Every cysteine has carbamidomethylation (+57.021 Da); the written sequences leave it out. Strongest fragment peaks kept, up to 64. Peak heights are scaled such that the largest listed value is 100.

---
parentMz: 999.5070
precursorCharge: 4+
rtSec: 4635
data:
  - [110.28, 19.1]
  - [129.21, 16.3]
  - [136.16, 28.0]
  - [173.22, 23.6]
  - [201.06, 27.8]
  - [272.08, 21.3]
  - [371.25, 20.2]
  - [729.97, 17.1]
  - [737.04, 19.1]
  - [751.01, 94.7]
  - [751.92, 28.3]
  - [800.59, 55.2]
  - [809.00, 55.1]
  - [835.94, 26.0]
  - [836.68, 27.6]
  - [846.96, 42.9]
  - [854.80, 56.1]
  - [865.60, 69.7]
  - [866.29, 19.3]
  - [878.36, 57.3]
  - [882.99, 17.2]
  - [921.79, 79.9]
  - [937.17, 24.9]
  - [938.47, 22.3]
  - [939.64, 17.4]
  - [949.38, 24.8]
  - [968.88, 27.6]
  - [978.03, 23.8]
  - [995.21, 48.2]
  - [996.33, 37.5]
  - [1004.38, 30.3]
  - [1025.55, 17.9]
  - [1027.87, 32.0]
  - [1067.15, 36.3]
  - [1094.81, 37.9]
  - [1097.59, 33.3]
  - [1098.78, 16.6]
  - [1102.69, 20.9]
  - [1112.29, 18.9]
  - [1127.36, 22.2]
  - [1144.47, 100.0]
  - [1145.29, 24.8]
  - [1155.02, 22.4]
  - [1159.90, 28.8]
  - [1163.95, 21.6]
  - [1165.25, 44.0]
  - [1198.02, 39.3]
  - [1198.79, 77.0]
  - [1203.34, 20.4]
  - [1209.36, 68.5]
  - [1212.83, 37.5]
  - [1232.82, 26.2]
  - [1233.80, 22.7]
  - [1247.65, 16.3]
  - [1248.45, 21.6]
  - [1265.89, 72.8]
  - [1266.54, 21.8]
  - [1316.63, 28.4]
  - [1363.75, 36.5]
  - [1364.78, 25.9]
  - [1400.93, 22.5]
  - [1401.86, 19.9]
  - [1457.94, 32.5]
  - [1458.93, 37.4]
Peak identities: y(7) 865.60 | y(11) 1232.82 | y(13) 1400.93 | y(14) 1457.94 | y(16)^2 854.80 | y(19)^2 1004.38 | y(23)^2 1198.02 | y(25)^2 1316.63 | y(28)^2 1458.93 | b(2) 201.06 | b(3) 272.08 | b(4) 371.25 | b(13) 1363.75 | b(14)^2 751.01 | b(15)^2 800.59 | b(16)^2 835.94 | b(18)^2 937.17 | b(21)^2 1094.81 | b(22)^2 1144.47 | b(23)^2 1212.83 | b(23)^3 809.00 | b(27)^3 921.79 | b(33)^3 1127.36 | b(34)^3 1165.25 | y(1)-H2O 129.21 | a(2) 173.22 | y(24)^2 or b(12)-NH3 1247.65 | immonium H 110.28 | immonium Y 136.16 | y(11) 13C 1233.80 | b(13) 13C 1364.78 | y(13) 13C 1401.86
Rank 1: TVAVYSDADRDAVHVAMADEAVHIGPAPAAQSYLLIEK via the M+1 peak
Confidence in the match: 0.85
Lower-ranked matches: something else (0.15)
Species: Methylorubrum extorquens; Measured neutral mass: 3993.999 Da (M+1 peak); Order taken from the database: T1-V2, Y5-R10, D11-V13, M17-A18, E20-A21, P26-A27, P28-Q31, S32-Y33, L35-K38

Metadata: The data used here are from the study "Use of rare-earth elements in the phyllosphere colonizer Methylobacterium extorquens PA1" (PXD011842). The biological material was derived from Methylorubrum extorquens PA1. Recorded for this sample: strain: PA1; material: bacterial cells. Cleaved with trypsin. Measured on Orbitrap Fusion (HCD). The fragment scans are low resolution (about ±0.5 m/z).